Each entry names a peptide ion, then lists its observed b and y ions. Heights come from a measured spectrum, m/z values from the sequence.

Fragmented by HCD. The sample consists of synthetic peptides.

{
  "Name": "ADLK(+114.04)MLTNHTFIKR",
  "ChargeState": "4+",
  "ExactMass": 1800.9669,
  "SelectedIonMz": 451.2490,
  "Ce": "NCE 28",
  "masses": [175.119,187.071,271.650,300.155,303.214,339.526,377.221,401.240,416.298,444.236,458.262,501.614,508.785,539.308,542.293,563.366,565.327,577.651,630.848,664.414,673.334,751.917,801.473,915.516],
  "heights": [19,21,7,7,7,10,4,21,9,5,18,24,100,30,20,12,71,7,81,27,20,34,11,5],
  "assignment": ["y(1)","b(2)","b(4)^2+","b(3)","y(2)","y(8)^3+","y(9)^3+","y(6)^2+","y(3)","b(7)^2+","y(7)^2+","y(11)^3+","y(8)^2+","y(12)^3+","b(4)","y(4)","y(9)^2+","y(13)^3+","y(10)^2+","y(5)","b(5)","y(11)^2+","y(6)","y(7)"]
}

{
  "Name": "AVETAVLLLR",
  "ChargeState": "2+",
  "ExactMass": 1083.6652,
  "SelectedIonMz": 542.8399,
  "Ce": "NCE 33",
  "masses": [171.113,175.119,288.203,300.155,401.287,507.321,514.371,613.440,684.477,785.524,914.567],
  "heights": [41,62,15,12,14,6,43,45,40,64,100],
  "assignment": ["b(2)","y(1)","y(2)","b(3)","y(3)","y(9)^2+","y(4)","y(5)","y(6)","y(7)","y(8)"]
}

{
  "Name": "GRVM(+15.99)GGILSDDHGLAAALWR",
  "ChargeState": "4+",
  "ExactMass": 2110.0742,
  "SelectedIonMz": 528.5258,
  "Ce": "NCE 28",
  "masses": [175.119,237.645,287.642,313.198,344.184,361.198,400.726,460.234,474.282,475.581,497.783,517.255,545.319,555.296,574.277,612.810,616.357,656.326,687.361,712.868,748.370,769.410,783.888,800.478,819.407,826.431,857.499],
  "heights": [4,2,14,3,7,14,3,3,12,4,9,3,15,9,45,14,10,100,62,86,10,7,5,5,4,3,15],
  "assignment": ["y(1)","y(3)^2+","b(6)^2+","b(3)","b(7)^2+","y(2)","b(8)^2+","b(4)","y(3)","y(13)^3+","y(9)^2+","b(5)","y(4)","y(10)^2+","b(6)","y(11)^2+","y(5)","y(12)^2+","b(7)","y(13)^2+","b(15)^2+","y(14)^2+","b(16)^2+","y(7)","b(17)^2+","y(16)^2+","y(8)"]
}

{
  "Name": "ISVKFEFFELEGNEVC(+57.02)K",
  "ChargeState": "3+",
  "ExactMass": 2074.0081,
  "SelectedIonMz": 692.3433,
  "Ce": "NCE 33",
  "masses": [147.113,201.123,307.143,325.152,406.212,426.237,428.287,474.726,499.771,535.254,564.292,575.355,649.297,704.398,706.319,835.361,851.466,948.445,998.535,1077.488,1127.577,1224.557,1240.661,1371.625],
  "heights": [19,18,87,3,32,5,3,2,3,12,3,8,13,21,100,66,60,40,23,12,34,3,2,3],
  "assignment": ["y(1)","b(2)","y(2)","y(5)^2+","y(3)","b(7)^2+","b(4)","y(8)^2+","b(8)^2+","y(4)","b(9)^2+","b(5)","y(5)","b(6)","y(6)","y(7)","b(7)","y(8)","b(8)","y(9)","b(9)","y(10)","b(10)","y(11)"]
}

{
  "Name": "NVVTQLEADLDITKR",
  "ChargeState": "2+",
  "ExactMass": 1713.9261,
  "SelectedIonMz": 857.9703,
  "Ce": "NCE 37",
  "masses": [175.119,214.119,303.214,313.187,404.262,414.235,517.346,542.293,587.327,632.373,655.377,701.880,745.457,860.484,931.521,1060.563,1173.647,1301.706,1402.754,1501.822],
  "heights": [28,100,6,39,13,9,52,4,3,12,4,3,51,22,53,67,55,19,46,11],
  "assignment": ["y(1)","b(2)","y(2)","b(3)","y(3)","b(4)","y(4)","b(5)","y(10)^2+","y(5)","b(6)","y(12)^2+","y(6)","y(7)","y(8)","y(9)","y(10)","y(11)","y(12)","y(13)"]
}

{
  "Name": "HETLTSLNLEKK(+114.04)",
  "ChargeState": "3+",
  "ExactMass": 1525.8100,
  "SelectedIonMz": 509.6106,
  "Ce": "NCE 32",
  "masses": [131.081,261.156,267.109,291.648,316.192,368.156,389.251,481.241,505.269,518.293,582.288,631.377,633.838,669.320,745.420,782.404,896.447,945.536,1138.574],
  "heights": [2,36,52,5,9,33,52,53,4,63,31,78,4,100,88,24,30,7,3],
  "assignment": ["y(1)^2+","y(1)","b(2)","b(5)^2+","y(4)^2+","b(3)","y(2)","b(4)","b(9)^2+","y(3)","b(5)","y(4)","b(11)^2+","b(6)","y(5)","b(7)","b(8)","y(7)","b(10)"]
}

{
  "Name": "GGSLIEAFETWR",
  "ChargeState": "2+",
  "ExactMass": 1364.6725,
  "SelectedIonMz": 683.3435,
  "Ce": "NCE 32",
  "masses": [175.119,202.082,315.166,361.198,428.250,462.246,557.293,591.289,738.357,809.394,938.437,1051.521,1164.605],
  "heights": [8,17,29,5,5,13,1,14,29,50,100,44,2],
  "assignment": ["y(1)","b(3)","b(4)","y(2)","b(5)","y(3)","b(6)","y(4)","y(5)","y(6)","y(7)","y(8)","y(9)"]
}

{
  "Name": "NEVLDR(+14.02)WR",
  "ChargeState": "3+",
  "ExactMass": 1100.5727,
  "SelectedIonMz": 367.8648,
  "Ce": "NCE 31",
  "masses": [175.119,244.093,266.161,323.675,361.198,380.217,429.751,494.272],
  "heights": [9,2,31,37,6,100,35,8],
  "assignment": ["y(1)","b(2)","y(3)^2+","y(4)^2+","y(2)","y(5)^2+","y(6)^2+","y(7)^2+"]
}

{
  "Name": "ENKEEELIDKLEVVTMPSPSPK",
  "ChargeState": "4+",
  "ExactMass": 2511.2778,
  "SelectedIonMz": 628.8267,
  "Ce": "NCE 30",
  "masses": [147.113,244.093,244.166,306.671,372.188,428.250,515.282,585.330,612.335,614.806,628.345,735.870,743.376,757.047,759.316,764.408,785.404,834.938,844.423,872.400,885.462,943.492,985.484,1100.511],
  "heights": [3,1,7,28,3,15,7,7,100,1,4,9,11,1,3,1,19,7,16,5,6,1,8,2],
  "assignment": ["y(1)","b(2)","y(2)","y(6)^2+","b(3)","y(4)","y(5)","y(16)^3+","y(6)","b(10)^2+","y(17)^3+","b(12)^2+","y(7)","b(20)^3+","b(6)","y(14)^2+","b(13)^2+","b(14)^2+","y(8)","b(7)","b(15)^2+","y(9)","b(8)","b(9)"]
}